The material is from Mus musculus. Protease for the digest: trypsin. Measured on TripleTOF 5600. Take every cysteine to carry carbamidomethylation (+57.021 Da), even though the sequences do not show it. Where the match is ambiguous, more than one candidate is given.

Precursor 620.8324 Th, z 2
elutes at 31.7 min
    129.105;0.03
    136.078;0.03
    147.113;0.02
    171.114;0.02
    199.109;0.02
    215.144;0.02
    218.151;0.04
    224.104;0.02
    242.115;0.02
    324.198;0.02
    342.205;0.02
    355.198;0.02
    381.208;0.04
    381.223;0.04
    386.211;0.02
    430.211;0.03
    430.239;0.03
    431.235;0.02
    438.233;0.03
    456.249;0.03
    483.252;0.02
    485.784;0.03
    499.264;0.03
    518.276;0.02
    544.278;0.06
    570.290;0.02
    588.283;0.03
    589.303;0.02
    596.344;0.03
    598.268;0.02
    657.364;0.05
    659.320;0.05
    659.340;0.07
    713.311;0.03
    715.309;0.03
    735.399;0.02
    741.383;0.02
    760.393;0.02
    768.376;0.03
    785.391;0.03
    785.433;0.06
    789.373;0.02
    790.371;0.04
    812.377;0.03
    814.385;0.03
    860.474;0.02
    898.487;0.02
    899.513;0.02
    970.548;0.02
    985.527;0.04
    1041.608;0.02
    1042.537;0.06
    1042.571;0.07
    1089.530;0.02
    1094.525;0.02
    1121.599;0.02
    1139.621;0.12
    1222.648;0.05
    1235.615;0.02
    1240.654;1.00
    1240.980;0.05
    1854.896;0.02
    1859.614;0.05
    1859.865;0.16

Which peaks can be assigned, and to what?
| m/z | ion |
|---|---|
| 147.113 | y1 |
| 218.151 | y2 |
| 381.208 | y3 |
| 544.278 | y4 |
| 657.364 | y5 |
| 785.433 | y6 |
| 898.487 | y7 |
| 985.527 | y8 |
| 1042.571 | y9 |
| 1139.621 | y10 |
| 199.109 | b2 |
| 456.249 | b5 |
| 1121.599 | y10-18 |
| 438.233 | b5-18 |
| 171.114 | a2 |
| 224.104 | PGS-18 internal |
| 242.115 | PGS internal |
| 355.198 | PGSI internal |
| 596.344 | PGSIQL internal |
| 136.078 | Y immonium |

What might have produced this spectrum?
TPGSIQLYYAK - 99%

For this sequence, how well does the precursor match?
+0.2 ppm, based on a calculated m/z of 620.8322.

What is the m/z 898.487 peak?
What appears at m/z 898.487 is y7, namely the last 7 residues (IQLYYAK), charge 1+.